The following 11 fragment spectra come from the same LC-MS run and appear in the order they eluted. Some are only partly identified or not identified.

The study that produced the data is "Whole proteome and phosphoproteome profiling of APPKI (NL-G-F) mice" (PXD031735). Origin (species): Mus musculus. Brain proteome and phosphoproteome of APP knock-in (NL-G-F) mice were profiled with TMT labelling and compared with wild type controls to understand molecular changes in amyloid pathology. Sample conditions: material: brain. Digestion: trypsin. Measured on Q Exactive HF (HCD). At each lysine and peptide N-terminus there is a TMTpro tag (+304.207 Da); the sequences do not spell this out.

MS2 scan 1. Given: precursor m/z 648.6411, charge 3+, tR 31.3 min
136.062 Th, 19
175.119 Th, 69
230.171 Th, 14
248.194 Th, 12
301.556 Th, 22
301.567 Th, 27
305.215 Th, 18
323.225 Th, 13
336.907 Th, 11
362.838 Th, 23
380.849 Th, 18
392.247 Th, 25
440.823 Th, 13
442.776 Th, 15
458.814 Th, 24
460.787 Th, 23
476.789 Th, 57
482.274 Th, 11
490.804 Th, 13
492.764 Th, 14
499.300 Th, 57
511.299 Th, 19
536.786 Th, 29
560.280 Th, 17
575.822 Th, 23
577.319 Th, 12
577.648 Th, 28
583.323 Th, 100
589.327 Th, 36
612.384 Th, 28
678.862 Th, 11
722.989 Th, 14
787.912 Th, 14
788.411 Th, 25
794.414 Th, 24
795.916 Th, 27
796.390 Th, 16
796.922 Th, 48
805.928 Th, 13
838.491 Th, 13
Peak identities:
m/z 175.119: y1
m/z 499.300: y4
m/z 612.384: y5
m/z 476.789: y8²⁺
m/z 392.247: b1
m/z 482.274: y4-NH3
m/z 838.491: y7-NH3
m/z 575.822: y10-H3PO4²⁺
m/z 511.299: b2-H2O
m/z 305.215: tag ion
Rank 1: SHS(ph)ES(ph)PSRLPINR
Conf.: good
Mods: phosphorylation on S3 and phosphorylation on S5; Elemental formula: C69[13C]7H129N23[15N]2O30P2; Bond coverage: 5 of 12; Taxon: Mus musculus

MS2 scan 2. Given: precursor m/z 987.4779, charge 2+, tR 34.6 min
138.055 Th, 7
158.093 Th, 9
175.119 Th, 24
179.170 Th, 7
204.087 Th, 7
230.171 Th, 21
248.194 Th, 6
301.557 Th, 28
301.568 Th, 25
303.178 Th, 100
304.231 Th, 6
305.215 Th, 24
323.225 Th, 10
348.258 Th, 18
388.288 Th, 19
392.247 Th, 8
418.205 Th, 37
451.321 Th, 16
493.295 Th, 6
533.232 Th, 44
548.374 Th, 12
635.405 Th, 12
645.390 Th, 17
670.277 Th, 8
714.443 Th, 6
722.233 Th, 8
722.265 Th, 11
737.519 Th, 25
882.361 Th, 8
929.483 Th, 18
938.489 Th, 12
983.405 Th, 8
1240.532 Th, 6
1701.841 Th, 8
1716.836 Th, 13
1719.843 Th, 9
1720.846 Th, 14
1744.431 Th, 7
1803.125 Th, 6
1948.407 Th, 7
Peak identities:
m/z 175.119: y1
m/z 303.178: y3
m/z 418.205: y4
m/z 533.232: y5
m/z 882.361: y8
m/z 983.405: y9
m/z 737.519: b1
m/z 158.093: y1-NH3
m/z 938.489: prec-H3PO4²⁺
m/z 305.215: tag ion
Rank 1: KSS(ph)TSFDDDAGR
Conf.: tentative
Other contenders: KS(ph)STSFDDDAGR (speculative)
Taxon: Mus musculus

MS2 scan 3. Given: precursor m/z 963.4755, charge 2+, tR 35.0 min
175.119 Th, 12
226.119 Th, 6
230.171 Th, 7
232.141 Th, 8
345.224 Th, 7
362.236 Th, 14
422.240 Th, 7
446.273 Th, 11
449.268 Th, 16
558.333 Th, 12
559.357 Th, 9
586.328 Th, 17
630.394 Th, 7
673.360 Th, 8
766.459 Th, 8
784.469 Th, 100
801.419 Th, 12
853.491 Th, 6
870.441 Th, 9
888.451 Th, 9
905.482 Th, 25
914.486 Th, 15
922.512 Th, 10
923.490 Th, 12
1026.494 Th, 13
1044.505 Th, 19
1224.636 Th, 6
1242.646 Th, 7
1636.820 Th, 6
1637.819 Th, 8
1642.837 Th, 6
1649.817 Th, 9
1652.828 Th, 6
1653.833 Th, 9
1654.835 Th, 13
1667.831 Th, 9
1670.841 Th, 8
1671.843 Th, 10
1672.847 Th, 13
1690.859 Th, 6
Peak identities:
m/z 175.119: y1
m/z 232.141: y2
m/z 345.224: y3
m/z 446.273: y4
m/z 559.357: y5
m/z 630.394: y6
m/z 784.469: y8
m/z 362.236: b1
m/z 449.268: b2
m/z 586.328: b3
m/z 673.360: b4
m/z 801.419: b5
m/z 888.451: b6
m/z 766.459: y8-H2O
m/z 853.491: y9-H3PO4
m/z 1242.646: y13-H3PO4
m/z 870.441: b6-H2O
m/z 1044.505: b8-H3PO4
m/z 558.333: a3
m/z 914.486: prec-H3PO4²⁺
m/z 226.119: internal-PGA
Rank 1: GSHSQSSS(ph)PGALTLGR
Conf.: firm
Mods: phosphorylation on S8; Elemental formula: C70[13C]7H130N23[15N]2O30P; Bond coverage: 13 of 15; Taxon: Mus musculus

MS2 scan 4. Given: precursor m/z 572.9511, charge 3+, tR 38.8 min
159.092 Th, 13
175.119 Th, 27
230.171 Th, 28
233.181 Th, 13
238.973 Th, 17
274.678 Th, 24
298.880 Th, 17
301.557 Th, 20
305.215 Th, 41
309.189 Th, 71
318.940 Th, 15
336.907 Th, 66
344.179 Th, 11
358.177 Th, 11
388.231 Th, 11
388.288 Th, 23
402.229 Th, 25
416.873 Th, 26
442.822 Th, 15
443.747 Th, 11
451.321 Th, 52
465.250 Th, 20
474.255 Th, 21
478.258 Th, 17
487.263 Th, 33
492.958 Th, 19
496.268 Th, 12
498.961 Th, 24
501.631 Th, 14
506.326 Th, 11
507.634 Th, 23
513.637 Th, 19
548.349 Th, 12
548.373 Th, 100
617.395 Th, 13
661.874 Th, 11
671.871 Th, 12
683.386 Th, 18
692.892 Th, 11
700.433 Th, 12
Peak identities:
m/z 451.321: y1
m/z 548.373: y2
m/z 548.349: b2
m/z 274.678: b2²⁺
m/z 358.177: b3²⁺
m/z 617.395: y3-H3PO4
m/z 309.189: b3-H3PO4²⁺
m/z 402.229: b4-H3PO4²⁺
m/z 159.092: Imm-W
m/z 305.215: tag ion
Rank 1: SRS(ph)WTS(ph)PK
Conf.: good
Mods: phosphorylation on S3 and phosphorylation on S6; Elemental formula: C57[13C]14H117N15[15N]4O25P2; Bond coverage: 4 of 7; Taxon: Mus musculus

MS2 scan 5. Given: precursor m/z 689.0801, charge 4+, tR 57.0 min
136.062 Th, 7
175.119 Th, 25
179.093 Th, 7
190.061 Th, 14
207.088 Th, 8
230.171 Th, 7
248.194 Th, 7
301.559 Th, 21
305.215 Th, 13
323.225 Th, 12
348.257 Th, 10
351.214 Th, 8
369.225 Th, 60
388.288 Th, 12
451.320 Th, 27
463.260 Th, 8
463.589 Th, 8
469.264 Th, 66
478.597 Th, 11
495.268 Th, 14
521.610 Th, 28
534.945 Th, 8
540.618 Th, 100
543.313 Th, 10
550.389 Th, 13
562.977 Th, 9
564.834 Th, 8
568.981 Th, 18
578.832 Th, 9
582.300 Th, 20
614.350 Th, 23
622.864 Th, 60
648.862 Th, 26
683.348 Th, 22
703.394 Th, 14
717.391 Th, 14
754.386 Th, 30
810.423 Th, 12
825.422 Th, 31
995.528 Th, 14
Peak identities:
m/z 175.119: y1
m/z 369.225: y3
m/z 543.313: b6²⁺
m/z 578.832: b7²⁺
m/z 614.350: b8²⁺
m/z 351.214: y3-H2O
m/z 495.268: y5-H3PO4
m/z 582.300: y6-H3PO4
m/z 683.348: y7-H3PO4
m/z 754.386: y8-H3PO4
m/z 825.422: y9-H3PO4
m/z 995.528: y11-H3PO4
m/z 648.862: b9-H3PO4²⁺
m/z 717.391: b10-H3PO4²⁺
m/z 810.423: b12-H3PO4²⁺
m/z 305.215: tag ion
Rank 1: YRPLHNAAS(ph)HEGLAATSGS(ph)PPR
Conf.: firm
Mods: phosphorylation on S9 and phosphorylation on S19; Elemental formula: C106[13C]7H180N34[15N]2O40P2; Bond coverage: 5 of 21; Taxon: Mus musculus

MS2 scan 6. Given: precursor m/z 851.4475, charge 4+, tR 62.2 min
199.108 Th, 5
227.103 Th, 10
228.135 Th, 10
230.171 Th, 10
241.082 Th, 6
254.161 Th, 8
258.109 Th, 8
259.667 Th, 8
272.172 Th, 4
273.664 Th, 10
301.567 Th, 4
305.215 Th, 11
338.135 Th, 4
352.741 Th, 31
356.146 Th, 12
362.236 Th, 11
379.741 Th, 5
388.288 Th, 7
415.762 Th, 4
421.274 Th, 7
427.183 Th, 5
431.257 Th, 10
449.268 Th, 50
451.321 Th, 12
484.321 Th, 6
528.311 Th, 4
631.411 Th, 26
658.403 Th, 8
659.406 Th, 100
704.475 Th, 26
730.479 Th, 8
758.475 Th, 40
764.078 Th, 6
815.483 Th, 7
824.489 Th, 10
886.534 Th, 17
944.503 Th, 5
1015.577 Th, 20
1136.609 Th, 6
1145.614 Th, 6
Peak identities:
m/z 451.321: y1
m/z 704.475: y3
m/z 352.741: y3²⁺
m/z 362.236: b1
m/z 449.268: b2
m/z 659.406: b4
m/z 758.475: b5
m/z 886.534: b6
m/z 1015.577: b7
m/z 824.489: y9-H3PO4²⁺
m/z 1145.614: y15-H3PO4²⁺
m/z 431.257: b2-H2O
m/z 528.311: b3-H2O
m/z 421.274: a2
m/z 631.411: a4
m/z 730.479: a5
m/z 199.108: internal-EP-CO
m/z 227.103: internal-EP
m/z 228.135: internal-VQ
m/z 254.161: internal-PR
m/z 258.109: internal-QE
m/z 338.135: internal-EPE-H2O
m/z 356.146: internal-EPE
m/z 427.183: internal-PEEA
m/z 305.215: tag ion
Rank 1: GSPIVQEPEEASEPKEESS(ph)PRK
Conf.: fair
Other contenders: GSPIVQEPEEASEPKEES(ph)SPRK (speculative)
Taxon: Mus musculus

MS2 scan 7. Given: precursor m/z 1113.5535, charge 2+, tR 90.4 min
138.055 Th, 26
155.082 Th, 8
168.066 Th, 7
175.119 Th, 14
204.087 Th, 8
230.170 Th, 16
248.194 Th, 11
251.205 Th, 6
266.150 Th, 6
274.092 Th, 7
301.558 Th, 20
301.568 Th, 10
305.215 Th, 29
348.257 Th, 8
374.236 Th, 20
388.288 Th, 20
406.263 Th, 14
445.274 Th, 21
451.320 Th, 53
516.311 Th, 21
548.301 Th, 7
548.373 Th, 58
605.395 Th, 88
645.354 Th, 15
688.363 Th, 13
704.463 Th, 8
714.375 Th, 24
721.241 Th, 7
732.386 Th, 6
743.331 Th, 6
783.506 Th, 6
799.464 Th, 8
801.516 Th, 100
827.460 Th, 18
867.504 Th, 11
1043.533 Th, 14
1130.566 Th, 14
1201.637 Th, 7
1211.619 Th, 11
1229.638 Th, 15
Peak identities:
m/z 451.320: y1
m/z 548.373: y2
m/z 605.395: y3
m/z 704.463: y4
m/z 801.516: y5
m/z 743.331: b4
m/z 445.274: b2-H3PO4
m/z 516.311: b3-H3PO4
m/z 645.354: b4-H3PO4
m/z 732.386: b5-H3PO4
m/z 155.082: internal-GP
m/z 305.215: tag ion
Rank 1: S(ph)AAESIS(ph)ESVPVGPK
Conf.: tentative
Other contenders: S(ph)AAESISES(ph)VPVGPK (tentative)
Taxon: Mus musculus

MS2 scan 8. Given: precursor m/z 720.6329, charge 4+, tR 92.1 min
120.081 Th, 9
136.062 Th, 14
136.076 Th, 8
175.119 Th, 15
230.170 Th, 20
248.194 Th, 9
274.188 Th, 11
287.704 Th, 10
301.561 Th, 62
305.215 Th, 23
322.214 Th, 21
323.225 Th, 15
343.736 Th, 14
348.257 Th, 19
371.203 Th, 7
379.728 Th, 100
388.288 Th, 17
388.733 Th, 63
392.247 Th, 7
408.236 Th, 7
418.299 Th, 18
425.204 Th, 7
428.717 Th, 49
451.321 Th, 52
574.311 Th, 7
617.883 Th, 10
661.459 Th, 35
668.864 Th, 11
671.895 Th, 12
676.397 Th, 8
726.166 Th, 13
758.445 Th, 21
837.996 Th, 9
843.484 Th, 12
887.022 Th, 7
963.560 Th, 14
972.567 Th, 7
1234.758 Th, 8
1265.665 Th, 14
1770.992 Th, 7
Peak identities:
m/z 451.321: y1
m/z 661.459: y3
m/z 418.299: b1
m/z 287.704: b2²⁺
m/z 371.203: b3²⁺
m/z 428.717: b4²⁺
m/z 1234.758: y9-H3PO4
m/z 617.883: y9-H3PO4²⁺
m/z 837.996: y13-H3PO4²⁺
m/z 963.560: y16-H3PO4²⁺
m/z 322.214: b3-H3PO4²⁺
m/z 758.445: b4-H3PO4
m/z 379.728: b4-H3PO4²⁺
m/z 668.864: b10-H3PO4²⁺
m/z 408.236: internal-PGPR
m/z 425.204: internal-PPTE
m/z 305.215: tag ion
Rank 1: LRS(ph)DPGPPTEIPGPRPS(ph)PLK
Conf.: good
Mods: phosphorylation on S3 and phosphorylation on S17; Elemental formula: C110[13C]14H207N29[15N]4O40P2; Bond coverage: 6 of 19; Taxon: Mus musculus

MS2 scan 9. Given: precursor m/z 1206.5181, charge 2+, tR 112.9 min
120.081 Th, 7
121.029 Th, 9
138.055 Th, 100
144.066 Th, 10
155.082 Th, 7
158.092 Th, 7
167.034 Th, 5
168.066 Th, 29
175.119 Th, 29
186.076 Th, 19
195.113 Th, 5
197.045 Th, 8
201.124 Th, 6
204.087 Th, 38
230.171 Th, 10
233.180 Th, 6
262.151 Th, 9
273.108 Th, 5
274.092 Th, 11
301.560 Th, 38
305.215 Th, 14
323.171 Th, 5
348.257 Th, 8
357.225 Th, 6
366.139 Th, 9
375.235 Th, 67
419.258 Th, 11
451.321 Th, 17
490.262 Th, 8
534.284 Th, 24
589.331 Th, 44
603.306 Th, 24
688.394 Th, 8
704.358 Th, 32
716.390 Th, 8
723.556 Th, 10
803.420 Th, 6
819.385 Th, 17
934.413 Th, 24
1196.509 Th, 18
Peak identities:
m/z 175.119: y1
m/z 262.151: y2
m/z 375.235: y3
m/z 490.262: y4
m/z 589.331: y5
m/z 704.358: y6
m/z 819.385: y7
m/z 934.413: y8
m/z 1196.509: y10
m/z 419.258: b1
m/z 534.284: b2
m/z 158.092: y1-NH3
m/z 357.225: y3-H2O
m/z 603.306: b3-H3PO4
m/z 716.390: b4-H3PO4
m/z 803.420: b5-H3PO4
m/z 201.124: internal-LS
m/z 120.081: Imm-F
m/z 305.215: tag ion
Rank 1: NDS(ph)LSSLDFDDDDVDLSR
Conf.: fair
Other contenders: NDSLS(ph)SLDFDDDDVDLSR (speculative)
Taxon: Mus musculus

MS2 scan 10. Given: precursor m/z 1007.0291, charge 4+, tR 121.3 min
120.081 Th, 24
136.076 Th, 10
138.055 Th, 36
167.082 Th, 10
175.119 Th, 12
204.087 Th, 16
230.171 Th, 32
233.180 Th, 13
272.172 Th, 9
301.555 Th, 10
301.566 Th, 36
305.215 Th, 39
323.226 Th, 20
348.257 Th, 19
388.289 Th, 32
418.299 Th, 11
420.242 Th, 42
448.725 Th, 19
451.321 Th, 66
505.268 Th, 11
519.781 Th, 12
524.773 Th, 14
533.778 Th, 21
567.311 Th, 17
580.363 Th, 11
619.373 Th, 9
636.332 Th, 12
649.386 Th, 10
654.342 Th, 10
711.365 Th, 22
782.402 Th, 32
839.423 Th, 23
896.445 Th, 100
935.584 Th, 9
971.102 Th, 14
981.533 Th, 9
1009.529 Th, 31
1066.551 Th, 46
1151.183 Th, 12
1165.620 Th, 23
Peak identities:
m/z 451.321: y1
m/z 580.363: y2
m/z 420.242: b1
m/z 567.311: b2
m/z 654.342: b3
m/z 711.365: b4
m/z 782.402: b5
m/z 839.423: b6
m/z 896.445: b7
m/z 1009.529: b8
m/z 1066.551: b9
m/z 1165.620: b10
m/z 649.386: y3-H3PO4
m/z 636.332: b3-H2O
m/z 981.533: a8
m/z 120.081: Imm-F
m/z 305.215: tag ion
Rank 1: DFSGAGGIGVFSESSS(ph)VASKLSSKS(ph)EK
Conf.: speculative
Other contenders: DFSGAGGIGVFSES(ph)SSVASKLSSKS(ph)EK (speculative); DFSGAGGIGVFSESS(ph)SVASKLSSKS(ph)EK (speculative); DFSGAGGIGVFS(ph)ESSSVASKLSSKS(ph)EK (speculative)

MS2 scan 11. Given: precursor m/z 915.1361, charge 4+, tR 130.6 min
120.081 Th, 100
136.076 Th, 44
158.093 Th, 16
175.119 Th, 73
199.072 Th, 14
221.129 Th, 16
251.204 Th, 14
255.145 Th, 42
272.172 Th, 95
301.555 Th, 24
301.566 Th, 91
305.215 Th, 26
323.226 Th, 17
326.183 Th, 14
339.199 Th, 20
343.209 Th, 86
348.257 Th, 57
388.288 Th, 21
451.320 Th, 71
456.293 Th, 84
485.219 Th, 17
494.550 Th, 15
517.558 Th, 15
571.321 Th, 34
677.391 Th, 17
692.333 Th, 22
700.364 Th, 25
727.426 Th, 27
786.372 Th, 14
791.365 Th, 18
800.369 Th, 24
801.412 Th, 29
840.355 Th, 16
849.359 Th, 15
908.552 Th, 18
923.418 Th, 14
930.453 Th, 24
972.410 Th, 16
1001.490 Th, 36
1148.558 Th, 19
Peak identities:
m/z 175.119: y1
m/z 272.172: y2
m/z 343.209: y3
m/z 456.293: y4
m/z 571.321: y5
m/z 700.364: y6
m/z 801.412: y7
m/z 930.453: y8
m/z 1001.490: y9
m/z 1148.558: y10
m/z 677.391: b3
m/z 339.199: b3²⁺
m/z 158.093: y1-NH3
m/z 255.145: y2-NH3
m/z 326.183: y3-NH3
m/z 791.365: y14-NH3²⁺
m/z 923.418: y16-NH3²⁺
m/z 849.359: b12-H3PO4²⁺
m/z 120.081: Imm-F
m/z 136.076: Imm-Y
m/z 305.215: tag ion
Rank 1: RTDS(ph)THS(ph)SNESEYTFSSEFAETEDIAPR
Conf.: speculative
Other contenders: RTDS(ph)THSS(ph)NESEYTFSSEFAETEDIAPR (speculative); RTDS(ph)THSSNES(ph)EYTFSSEFAETEDIAPR (speculative); RTDST(ph)HS(ph)SNESEYTFSSEFAETEDIAPR (speculative)